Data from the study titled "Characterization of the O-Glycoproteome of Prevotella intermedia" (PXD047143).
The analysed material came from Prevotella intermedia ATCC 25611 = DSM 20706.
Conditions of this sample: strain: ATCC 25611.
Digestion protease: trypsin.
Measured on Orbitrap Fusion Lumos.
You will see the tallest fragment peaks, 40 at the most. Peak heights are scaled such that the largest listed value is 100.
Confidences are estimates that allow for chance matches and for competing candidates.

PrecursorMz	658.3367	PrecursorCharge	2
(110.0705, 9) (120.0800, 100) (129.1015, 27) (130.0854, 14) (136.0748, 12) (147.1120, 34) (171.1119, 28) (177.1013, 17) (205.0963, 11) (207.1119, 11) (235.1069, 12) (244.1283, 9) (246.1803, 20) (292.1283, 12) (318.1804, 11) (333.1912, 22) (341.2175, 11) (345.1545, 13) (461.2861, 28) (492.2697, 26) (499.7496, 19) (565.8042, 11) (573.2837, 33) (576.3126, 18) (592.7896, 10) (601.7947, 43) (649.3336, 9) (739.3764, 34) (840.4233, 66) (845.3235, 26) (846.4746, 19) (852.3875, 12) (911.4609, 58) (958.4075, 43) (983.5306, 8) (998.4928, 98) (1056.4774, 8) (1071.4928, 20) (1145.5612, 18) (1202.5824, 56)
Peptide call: IGFSATYDKWK [0.99]
PTMs: none
Peak labels: 120.0800 (F immonium); 129.1015 (y1-H2O); 130.0854 (y1-NH3); 136.0748 (Y immonium); 147.1120 (y1); 171.1119 (b2); 177.1013 (int(GF-CO)); 205.0963 (int(GF)); 207.1119 (int(FS-CO)); 235.1069 (int(FS)); 244.1283 (int(DK)); 292.1283 (int(GFS)); 318.1804 (b3); 333.1912 (y2); 461.2861 (y3); 499.7496 (y8++); 573.2837 (y9++); 576.3126 (y4); 592.7896 (y10-H2O++); 601.7947 (y10++); 649.3336 (precursor-H2O++); 739.3764 (y5); 840.4233 (y6); 911.4609 (y7); 998.4928 (y8); 1145.5612 (y9); 1202.5824 (y10)
Probable co-eluting peptide: GEFHEMNIIVK [z=2] - 246.1803 (y2); 845.3235 (b7); 846.4746 (y7); 958.4075 (b8); 983.5306 (y8); 1071.4928 (b9)